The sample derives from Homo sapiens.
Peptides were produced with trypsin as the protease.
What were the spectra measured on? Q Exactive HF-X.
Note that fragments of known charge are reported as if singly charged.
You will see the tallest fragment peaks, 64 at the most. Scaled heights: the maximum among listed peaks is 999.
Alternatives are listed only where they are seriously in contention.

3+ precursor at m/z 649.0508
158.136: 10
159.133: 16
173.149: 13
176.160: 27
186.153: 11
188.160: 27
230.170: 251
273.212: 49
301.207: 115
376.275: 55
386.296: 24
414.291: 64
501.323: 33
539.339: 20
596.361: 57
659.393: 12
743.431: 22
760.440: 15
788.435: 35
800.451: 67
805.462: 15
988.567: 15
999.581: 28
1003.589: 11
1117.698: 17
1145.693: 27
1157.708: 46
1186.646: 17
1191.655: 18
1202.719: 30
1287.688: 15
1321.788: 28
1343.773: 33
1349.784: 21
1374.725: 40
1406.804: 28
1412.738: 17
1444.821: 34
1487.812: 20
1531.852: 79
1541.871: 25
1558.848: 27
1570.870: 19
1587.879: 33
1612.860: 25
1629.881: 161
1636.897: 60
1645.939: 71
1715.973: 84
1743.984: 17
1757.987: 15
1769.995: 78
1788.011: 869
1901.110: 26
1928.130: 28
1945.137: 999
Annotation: whole tag at 230.170 | a1 at 273.212 | b1 at 301.207 | y1 at 376.275 | a2 at 386.296 | b2 at 414.291 | b3 at 501.323 | y2 at 539.339 | y3 at 596.361 | b5 at 659.393 | y4 at 743.431 | a6 at 760.440 | b6 at 788.435 | y5 at 800.451 | a7 at 1117.698 | b7 at 1145.693 | y6 at 1157.708 | b8 at 1202.719 | a9 at 1321.788 | y8 at 1343.773 | b9 at 1349.784 | b10 at 1406.804 | y9 at 1444.821 | y10 at 1531.852 | parent at 1945.137
Candidate sequences:
* (+229.16)-ALSTGEK(+229.16)GFGYK(+229.16) (high)
Modified residues: a TMT 6/10/11-plex tag on the N-terminus, a TMT 6/10/11-plex tag on K7 and a TMT 6/10/11-plex tag on K12; Chemical formula: C81[13C]12H148N17[15N]3O24; Precursor mass error: +0.9 ppm; Matched intensity: 54%; Bond coverage: 11 of 11; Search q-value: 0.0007; Protein: Peptidyl-prolyl cis-trans isomerase A (PPIA, P62937); Organism: Homo sapiens; Order not shown by the fragments: none